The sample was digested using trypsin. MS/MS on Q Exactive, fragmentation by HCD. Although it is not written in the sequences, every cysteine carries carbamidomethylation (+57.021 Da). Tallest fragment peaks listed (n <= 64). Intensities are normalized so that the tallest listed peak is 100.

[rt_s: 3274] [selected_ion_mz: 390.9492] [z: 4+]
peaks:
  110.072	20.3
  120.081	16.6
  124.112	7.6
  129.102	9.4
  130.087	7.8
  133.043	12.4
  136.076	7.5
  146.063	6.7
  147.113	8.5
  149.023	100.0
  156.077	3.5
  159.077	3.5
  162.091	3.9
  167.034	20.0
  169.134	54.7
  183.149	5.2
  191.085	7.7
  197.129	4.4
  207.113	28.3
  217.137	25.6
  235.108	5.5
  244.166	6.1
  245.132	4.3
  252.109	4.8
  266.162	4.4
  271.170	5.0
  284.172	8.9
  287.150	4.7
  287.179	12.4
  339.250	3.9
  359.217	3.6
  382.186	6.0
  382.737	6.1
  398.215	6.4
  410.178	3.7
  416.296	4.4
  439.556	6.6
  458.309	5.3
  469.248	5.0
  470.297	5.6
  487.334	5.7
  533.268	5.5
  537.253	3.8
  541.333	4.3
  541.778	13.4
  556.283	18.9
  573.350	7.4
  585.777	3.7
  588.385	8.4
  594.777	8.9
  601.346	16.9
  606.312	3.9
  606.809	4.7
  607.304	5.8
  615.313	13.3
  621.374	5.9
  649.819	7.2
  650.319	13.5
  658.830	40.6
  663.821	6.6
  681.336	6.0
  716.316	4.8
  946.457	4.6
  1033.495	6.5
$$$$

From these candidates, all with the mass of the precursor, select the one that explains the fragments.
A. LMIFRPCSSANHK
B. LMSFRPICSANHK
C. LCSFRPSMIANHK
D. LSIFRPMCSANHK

B, LMSFRPICSANHK. Matched b and y fragment ions: 8 for A, 11 for B, 4 for C and 6 for D.

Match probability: 99%
Fragment ions:
147.11 → y1
284.17 → y2
398.22 → y3
469.25 → y4
556.28 → y5
716.32 → y6
541.78 → y9++
615.31 → y10++
658.83 → y11++
439.56 → y11+++
245.13 → b2
129.10 → y1-H2O
130.09 → y1-NH3
266.16 → y2-H2O
533.27 → y9-NH3++
606.31 → y10-H2O++
649.82 → y11-H2O++
650.32 → y11-NH3++
217.14 → a2
410.18 → internal SANH
110.07 → imm. H
120.08 → imm. F
133.04 → imm. C(cam)
606.81 → y10-H2O++ M+1